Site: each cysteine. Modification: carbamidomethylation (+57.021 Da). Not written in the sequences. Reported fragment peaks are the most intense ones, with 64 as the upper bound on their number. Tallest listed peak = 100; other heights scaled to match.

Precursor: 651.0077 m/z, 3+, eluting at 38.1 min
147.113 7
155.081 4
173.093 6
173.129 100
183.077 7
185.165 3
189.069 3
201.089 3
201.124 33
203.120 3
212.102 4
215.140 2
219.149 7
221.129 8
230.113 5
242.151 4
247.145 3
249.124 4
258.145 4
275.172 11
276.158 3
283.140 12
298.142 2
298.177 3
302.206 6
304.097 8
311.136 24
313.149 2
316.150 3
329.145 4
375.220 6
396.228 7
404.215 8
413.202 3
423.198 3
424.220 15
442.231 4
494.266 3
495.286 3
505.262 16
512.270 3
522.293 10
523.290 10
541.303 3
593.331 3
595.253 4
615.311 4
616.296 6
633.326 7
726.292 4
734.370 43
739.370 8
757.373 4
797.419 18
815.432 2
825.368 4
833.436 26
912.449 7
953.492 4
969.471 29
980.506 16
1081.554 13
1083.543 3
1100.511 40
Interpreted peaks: [(147.113, "y1"), (275.172, "y3"), (404.215, "y4"), (505.262, "y5"), (633.326, "y6"), (734.370, "y7"), (833.436, "y8"), (980.506, "y9"), (1081.554, "y10"), (201.089, "b2"), (329.145, "b4"), (442.231, "b5"), (541.303, "b6"), (757.373, "b8"), (201.124, "y2-NH3"), (258.145, "y3-NH3"), (615.311, "y6-H2O"), (616.296, "y6-NH3"), (815.432, "y8-H2O"), (183.077, "b2-H2O"), (311.136, "b4-H2O"), (424.220, "b5-H2O"), (523.290, "b6-H2O"), (739.370, "b8-H2O"), (953.492, "b10-H2O"), (173.093, "a2"), (230.113, "a3"), (215.140, "int(TL)"), (219.149, "int(FV-CO)"), (221.129, "int(TF-CO)"), (242.151, "int(GAL)"), (247.145, "int(FV)"), (249.124, "int(TF)"), (298.142, "int(VDT-H2O)"), (316.150, "int(VDT)")]
Proposed sequence: EAGALVDTLTFVTQTEGAK
Match confidence: secure
Modified residues: none | Elemental formula: C85H139N21O31 | Precursor error: +3.4 ppm | Backbone bonds with an ion: 14 of 18 | Observed mass: 1950.001 Da | Stretches of unproven order: E1-A2, G3-A4, D7-T8, G17-A18

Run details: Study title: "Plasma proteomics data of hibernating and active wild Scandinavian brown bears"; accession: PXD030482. The biological source of the sample is Ursus arctos arctos. The digestion used trypsin. Fragmentation was carried out by HCD, with Q Exactive HF as the instrument.